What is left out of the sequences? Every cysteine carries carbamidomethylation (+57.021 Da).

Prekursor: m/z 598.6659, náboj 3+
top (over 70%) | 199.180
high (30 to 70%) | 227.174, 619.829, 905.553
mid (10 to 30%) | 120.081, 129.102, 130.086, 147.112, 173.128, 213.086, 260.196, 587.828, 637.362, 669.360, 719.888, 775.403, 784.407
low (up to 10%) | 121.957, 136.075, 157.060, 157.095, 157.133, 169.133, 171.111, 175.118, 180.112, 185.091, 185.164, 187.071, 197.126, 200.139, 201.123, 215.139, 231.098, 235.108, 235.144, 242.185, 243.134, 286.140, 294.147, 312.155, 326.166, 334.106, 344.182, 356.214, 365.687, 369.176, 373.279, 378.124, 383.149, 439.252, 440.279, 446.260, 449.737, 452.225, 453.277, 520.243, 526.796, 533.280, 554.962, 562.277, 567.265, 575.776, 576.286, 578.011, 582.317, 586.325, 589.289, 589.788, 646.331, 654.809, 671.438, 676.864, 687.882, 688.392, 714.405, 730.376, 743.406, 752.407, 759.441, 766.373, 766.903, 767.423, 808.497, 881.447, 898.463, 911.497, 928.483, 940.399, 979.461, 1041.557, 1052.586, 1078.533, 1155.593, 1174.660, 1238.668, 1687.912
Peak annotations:
147.112,y_1
260.196,y_2
373.279,y_3
671.438,y_6
808.497,y_7
905.553,y_8
453.277,y_8^2
1052.586,y_9
526.796,y_9^2
619.829,y_11^2
669.360,y_12^2
719.888,y_13^2
784.407,y_14^2
227.174,b_2
356.214,b_3
562.277,b_10^2
654.809,b_12^2
129.102,y_1-18
130.086,y_1-17
242.185,y_2-18
582.317,y_10-18^2
587.828,y_11-64^2
637.362,y_12-64^2
687.882,y_13-64^2
752.407,y_14-64^2
775.403,y_14-18^2
439.252,b_4-18
199.180,a_2
157.095,internal VG
173.128,internal TV-28
187.071,internal GE
201.123,internal TV
213.086,internal ET-18
215.139,internal LE-28
231.098,internal ET
243.134,internal LE
286.140,internal VGE
326.166,internal LET-18
334.106,internal GEM[Oxidation]
344.182,internal LET
533.280,internal PHGQI
Suggested sequence: LLETVGEM[Oxidation]PHGQILLK
Confidence in the match: 0.99
Could also be: -
PTMs: oxidation on M8; Calculated mass: 1792.9757 Da; Matched intensity: 68%; Bonds covered: 12 of 15; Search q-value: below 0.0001; From protein: Calponin-homology (CH) domain-containing protein (aspm-1, O17666); Residues: 365-380; Organism: Caenorhabditis elegans; Neutral mass: 1792.976 Da; Stretches of unproven order: G6-E7, G11-Q12

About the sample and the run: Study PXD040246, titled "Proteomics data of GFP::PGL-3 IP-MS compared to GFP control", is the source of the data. The sample is from Caenorhabditis elegans. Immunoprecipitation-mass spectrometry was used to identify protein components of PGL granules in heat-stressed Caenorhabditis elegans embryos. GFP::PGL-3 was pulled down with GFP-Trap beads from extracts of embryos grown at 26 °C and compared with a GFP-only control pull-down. Sample details: material: embryos; treatment: heat stress (26 °C); extract: GFP-Trap immunoprecipitation. The protease used was trypsin. Peptides were fragmented with HCD and the spectra were recorded on Orbitrap Exploris 480.